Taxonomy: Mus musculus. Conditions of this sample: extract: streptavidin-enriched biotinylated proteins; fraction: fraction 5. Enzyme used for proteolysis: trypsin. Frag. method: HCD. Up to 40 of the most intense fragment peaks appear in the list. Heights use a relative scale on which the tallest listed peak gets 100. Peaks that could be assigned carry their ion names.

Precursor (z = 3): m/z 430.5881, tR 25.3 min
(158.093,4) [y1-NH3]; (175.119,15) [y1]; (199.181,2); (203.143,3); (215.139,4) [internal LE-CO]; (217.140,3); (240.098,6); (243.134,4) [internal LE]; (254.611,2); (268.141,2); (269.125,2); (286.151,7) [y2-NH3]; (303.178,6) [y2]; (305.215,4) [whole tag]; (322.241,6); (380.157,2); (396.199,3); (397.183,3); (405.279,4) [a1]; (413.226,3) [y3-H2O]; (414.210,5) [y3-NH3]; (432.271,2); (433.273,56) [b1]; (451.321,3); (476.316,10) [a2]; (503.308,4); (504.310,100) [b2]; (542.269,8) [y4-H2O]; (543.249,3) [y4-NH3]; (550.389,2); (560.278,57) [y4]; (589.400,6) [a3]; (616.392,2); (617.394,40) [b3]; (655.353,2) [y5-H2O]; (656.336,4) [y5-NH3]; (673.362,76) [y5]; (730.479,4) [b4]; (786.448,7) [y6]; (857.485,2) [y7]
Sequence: [TMTpro]-QALLEQQR
Est. probability: 99%
Also possible: n/a
Mods: a TMTpro tag on the N-terminus
Theoretical neutral mass: 1288.7424 Da
Share of listed intensity explained: 90%
Bond coverage: 6 of 7
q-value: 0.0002
From protein: Intersectin-1 (Itsn1, Q9Z0R4)
Organism: Mus musculus
Neutral mass: 1288.742 Da
Stretches of unproven order: E5-Q6